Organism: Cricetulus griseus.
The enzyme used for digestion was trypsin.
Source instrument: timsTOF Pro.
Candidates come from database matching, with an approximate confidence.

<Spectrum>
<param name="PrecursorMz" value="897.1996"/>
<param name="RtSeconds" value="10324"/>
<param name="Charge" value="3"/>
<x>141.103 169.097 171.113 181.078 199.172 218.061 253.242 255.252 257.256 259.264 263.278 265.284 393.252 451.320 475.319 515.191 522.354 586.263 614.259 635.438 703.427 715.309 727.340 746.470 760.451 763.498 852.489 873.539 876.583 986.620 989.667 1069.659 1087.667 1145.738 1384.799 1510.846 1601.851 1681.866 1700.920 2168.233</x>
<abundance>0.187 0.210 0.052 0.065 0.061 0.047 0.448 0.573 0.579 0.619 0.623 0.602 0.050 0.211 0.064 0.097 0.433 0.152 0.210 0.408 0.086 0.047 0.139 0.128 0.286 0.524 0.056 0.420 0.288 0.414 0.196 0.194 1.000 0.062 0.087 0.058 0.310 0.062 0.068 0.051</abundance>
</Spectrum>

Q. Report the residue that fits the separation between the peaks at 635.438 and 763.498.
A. Gap 128.060: glutamine (Q), residue mass 128.059.

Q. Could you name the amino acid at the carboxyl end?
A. K = lysine.

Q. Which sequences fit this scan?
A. [+304.2071]-AVLDGLLTPAEC[+57.0215]GVLLQLAK[+304.2071]
Confidence in the match: 0.99

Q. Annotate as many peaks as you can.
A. PA-CO internal = 141.103, PA internal = 169.097, GL internal = 171.113, C[+57.0215]G internal = 218.061, y1+ = 451.320, b2+ = 475.319, PAEC[+57.0215]G internal = 515.191, y2+ = 522.354, PAEC[+57.0215]GV internal = 614.259, y3+ = 635.438, b4+ = 703.427, y4-NH3+ = 746.470, b5+ = 760.451, y4+ = 763.498, y13++ = 852.489, b6+ = 873.539, y5+ = 876.583, b7+ = 986.620, y6+ = 989.667, b8-H2O+ = 1069.659, b8+ = 1087.667, b11+ = 1384.799, b13+ = 1601.851, b14+ = 1700.920, b18+ = 2168.233

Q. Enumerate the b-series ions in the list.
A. b2, b4, b5, b6, b7, b8, b11, b13, b14 and b18.

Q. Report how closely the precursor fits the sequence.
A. The theoretical m/z is 897.1988, which gives an error of +0.9 ppm.

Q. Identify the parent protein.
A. procollagen-proline 3-dioxygenase (P3h3, A0A8C2LBU3), residues 465 to 484; it is shared, with other genes numbering 1.